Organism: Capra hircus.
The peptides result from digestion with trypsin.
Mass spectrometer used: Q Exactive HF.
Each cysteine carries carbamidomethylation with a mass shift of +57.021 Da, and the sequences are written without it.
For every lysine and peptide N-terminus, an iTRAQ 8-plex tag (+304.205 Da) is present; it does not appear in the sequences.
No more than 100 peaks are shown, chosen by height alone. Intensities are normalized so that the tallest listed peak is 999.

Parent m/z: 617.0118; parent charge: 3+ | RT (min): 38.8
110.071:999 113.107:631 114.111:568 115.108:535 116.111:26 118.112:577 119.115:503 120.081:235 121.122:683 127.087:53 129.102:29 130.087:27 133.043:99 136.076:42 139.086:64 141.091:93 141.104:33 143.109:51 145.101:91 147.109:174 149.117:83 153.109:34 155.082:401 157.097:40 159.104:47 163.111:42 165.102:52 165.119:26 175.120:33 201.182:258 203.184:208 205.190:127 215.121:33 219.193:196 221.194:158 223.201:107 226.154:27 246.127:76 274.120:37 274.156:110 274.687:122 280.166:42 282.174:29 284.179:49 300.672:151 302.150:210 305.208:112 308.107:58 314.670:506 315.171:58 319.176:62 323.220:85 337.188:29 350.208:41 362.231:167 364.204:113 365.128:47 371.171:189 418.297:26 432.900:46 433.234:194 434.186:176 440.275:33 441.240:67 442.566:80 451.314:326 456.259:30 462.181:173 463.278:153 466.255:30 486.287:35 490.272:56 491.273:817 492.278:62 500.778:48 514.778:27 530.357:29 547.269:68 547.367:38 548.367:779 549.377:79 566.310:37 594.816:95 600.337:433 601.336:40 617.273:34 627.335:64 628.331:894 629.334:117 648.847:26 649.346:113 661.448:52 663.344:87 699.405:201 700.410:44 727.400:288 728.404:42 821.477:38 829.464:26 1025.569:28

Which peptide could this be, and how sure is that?
#1 GEHVPGFCLPK (prob. 99%)

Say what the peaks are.
110.07 H immonium | 113.11 reporter | 114.11 reporter | 115.11 reporter | 116.11 reporter | 118.11 reporter | 119.12 reporter | 121.12 reporter | 127.09 int. PG-CO | 133.04 C(cam) immonium | 155.08 int. PG | 246.13 int. CL-CO | 274.12 int. CL | 274.69 y2^2+ | 302.15 int. PGF | 305.21 tag ion | 308.11 int. FC | 314.67 b3^2+ | 315.17 b3^2+ M+1 | 362.23 b1 | 364.20 b4^2+ | 365.13 int. GFC | 371.17 int. CLP | 441.24 b6^2+ | 451.31 y1 | 462.18 int. PGFC | 463.28 a2 | 491.27 b2 | 492.28 b2 M+1 | 514.78 b7^2+ | 530.36 y2-H2O | 548.37 y2 | 600.34 a3 | 601.34 a3 M+1 | 628.33 b3 | 629.33 b3 M+1 | 661.45 y3 | 699.41 a4 | 700.41 a4 M+1 | 727.40 b4 | 728.40 b4 M+1 | 821.48 y4 | 1025.57 y6

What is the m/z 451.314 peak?
You are looking at y1 at m/z 451.314, which corresponds to the last residue (K), charge 1+.